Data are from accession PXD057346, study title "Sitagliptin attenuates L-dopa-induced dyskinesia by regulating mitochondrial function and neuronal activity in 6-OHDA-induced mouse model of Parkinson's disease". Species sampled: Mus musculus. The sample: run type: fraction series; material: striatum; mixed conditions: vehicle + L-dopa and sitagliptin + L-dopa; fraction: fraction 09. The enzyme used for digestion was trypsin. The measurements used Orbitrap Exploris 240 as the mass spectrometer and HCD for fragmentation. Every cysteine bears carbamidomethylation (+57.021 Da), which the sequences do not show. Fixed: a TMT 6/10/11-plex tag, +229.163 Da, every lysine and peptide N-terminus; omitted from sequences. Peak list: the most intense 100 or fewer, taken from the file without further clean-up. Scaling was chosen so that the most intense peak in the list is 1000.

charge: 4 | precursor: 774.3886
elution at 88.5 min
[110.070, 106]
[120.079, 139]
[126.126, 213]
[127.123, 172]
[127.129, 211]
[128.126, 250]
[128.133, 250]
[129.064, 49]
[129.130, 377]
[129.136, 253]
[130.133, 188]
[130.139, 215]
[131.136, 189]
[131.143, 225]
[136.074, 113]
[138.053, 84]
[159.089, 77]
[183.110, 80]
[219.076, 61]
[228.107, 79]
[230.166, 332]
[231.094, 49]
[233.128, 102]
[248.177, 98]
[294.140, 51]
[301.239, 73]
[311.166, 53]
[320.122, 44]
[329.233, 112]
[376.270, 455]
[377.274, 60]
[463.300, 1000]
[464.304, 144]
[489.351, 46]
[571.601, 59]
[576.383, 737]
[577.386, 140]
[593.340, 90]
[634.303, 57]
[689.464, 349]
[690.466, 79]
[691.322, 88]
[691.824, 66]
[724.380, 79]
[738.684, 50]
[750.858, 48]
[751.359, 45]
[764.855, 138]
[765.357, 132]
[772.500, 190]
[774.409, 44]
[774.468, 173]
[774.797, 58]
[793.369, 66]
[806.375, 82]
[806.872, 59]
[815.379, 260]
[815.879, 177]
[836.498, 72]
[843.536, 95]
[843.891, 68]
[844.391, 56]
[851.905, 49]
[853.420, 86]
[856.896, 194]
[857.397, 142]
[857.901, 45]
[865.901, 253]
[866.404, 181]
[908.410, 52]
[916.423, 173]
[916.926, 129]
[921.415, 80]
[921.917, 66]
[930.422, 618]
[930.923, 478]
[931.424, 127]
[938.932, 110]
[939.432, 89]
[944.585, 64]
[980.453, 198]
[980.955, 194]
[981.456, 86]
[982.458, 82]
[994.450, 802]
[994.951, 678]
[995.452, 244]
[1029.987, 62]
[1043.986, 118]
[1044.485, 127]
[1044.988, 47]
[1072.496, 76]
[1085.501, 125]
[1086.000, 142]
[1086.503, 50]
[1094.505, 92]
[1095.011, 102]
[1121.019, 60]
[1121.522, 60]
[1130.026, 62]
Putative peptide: VTYMEEERNFTTEQVTAM[+15.9949]LLSK (prob. 99%)
Molecular formula: C129[13C]8H222N30[15N]2O44S2
Monoisotopic mass: 3093.5768 Da
Matched intensity: 82%
Bonds covered: 18 of 21
Protein's organism: Mus musculus
Neutral mass: 3093.525 Da
Order not fixed by the main ion series: T2-Y3, E6-R8
Peaks accounted for: 120.079 [imm F], 126.126 [reporter], 127.123 [reporter], 127.129 [reporter], 128.126 [reporter], 128.133 [reporter], 129.130 [reporter], 129.136 [reporter], 130.133 [reporter], 130.139 [reporter], 131.136 [reporter], 131.143 [reporter], 136.074 [imm Y], 219.076 [int AM[+15.9949]], 230.166 [tag ion], 231.094 [int TE], 301.239 [a1+], 320.122 [int TAM[+15.9949]], 329.233 [b1+], 376.270 [y1+], 377.274 [y1+ 13C], 463.300 [y2+], 464.304 [y2+ 13C], 576.383 [y3+], 577.386 [y3+ 13C], 593.340 [b3+], 634.303 [b8++], 689.464 [y4+], 690.466 [y4+ 13C], 691.322 [b9++], 691.824 [b9++ 13C], 724.380 [b4+], 764.855 [b10++], 765.357 [b10++ 13C], 772.500 [y5-CH4SO+], 806.375 [b11-H2O++], 806.872 [b11-H2O++ 13C], 815.379 [b11++], 815.879 [b11++ 13C], 836.498 [y5+], 843.536 [y6-CH4SO+], 853.420 [b5+], 856.896 [b12-H2O++], 857.397 [b12-H2O++ 13C], 857.901 [b12-H2O++ 13C2], 865.901 [b12++], 866.404 [b12++ 13C], 921.415 [b13-H2O++], 921.917 [b13-H2O++ 13C], 930.422 [b13++], 930.923 [b13++ 13C], 931.424 [b13++ 13C2], 944.585 [y7-CH4SO+], 994.450 [b14++], 994.951 [b14++ 13C], 995.452 [b14++ 13C2], 1043.986 [b15++], 1044.485 [b15++ 13C], 1044.988 [b15++ 13C2], 1085.501 [b16-H2O++], 1086.000 [b16-H2O++ 13C], 1086.503 [b16-H2O++ 13C2], 1094.505 [b16++], 1095.011 [b16++ 13C], 1121.019 [b17-H2O++], 1121.522 [b17-H2O++ 13C], 1130.026 [b17++]